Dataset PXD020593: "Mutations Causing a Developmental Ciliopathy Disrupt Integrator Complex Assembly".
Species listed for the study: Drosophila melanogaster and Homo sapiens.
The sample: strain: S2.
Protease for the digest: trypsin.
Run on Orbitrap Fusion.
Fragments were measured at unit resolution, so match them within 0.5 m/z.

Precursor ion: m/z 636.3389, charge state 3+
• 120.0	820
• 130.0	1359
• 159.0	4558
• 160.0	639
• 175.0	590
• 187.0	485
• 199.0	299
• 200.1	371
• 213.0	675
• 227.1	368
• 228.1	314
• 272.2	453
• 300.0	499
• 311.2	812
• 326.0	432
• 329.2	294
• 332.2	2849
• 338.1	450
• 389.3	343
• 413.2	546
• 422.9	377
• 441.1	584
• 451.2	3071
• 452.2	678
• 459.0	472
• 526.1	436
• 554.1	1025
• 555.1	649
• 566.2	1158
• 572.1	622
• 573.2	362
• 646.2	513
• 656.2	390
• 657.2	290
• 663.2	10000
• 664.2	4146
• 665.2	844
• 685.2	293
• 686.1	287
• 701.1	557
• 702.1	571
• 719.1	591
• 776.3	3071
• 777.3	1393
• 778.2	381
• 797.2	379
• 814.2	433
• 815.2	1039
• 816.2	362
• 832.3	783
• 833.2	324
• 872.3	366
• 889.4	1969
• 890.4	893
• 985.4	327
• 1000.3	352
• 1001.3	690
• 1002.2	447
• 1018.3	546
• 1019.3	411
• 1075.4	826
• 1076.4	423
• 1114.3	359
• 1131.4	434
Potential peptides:
- ENTNIFLWLLPDIYR - secure, 99%
Molecular formula: C91H135N21O24 | Calculated monoisotopic mass: 1905.9989 Da | Precursor mass error: -2.1 ppm | Explained intensity: 72% | Bonds covered: 10 of 14 | From protein: Integrator complex subunit 3 (IntS3, Q7PLS8) | Protein positions: 749-763 | Order taken from the database: E1-N4, F6-L7
Fragment matches: imm(F) 120.0, imm(W) 159.0, y1 175.0, y5^2 332.2, y2 338.1, b4-18 441.1, y3 451.2, y3 isotope 452.2, b4 459.0, b5-18 554.1, y4 566.2, b5 572.1, y5-17 646.2, y5 663.2, y5 isotope 664.2, b6-18 701.1, b6-17 702.1, y6 776.3, y6 isotope 777.3, b7-17 815.2, b7-17 isotope 816.2, y7 or y14^2 889.4, b8-17 1001.3, b8-17 isotope 1002.2, b8 1018.3, b8 isotope 1019.3, y8 1075.4, y8 isotope 1076.4, b9 1131.4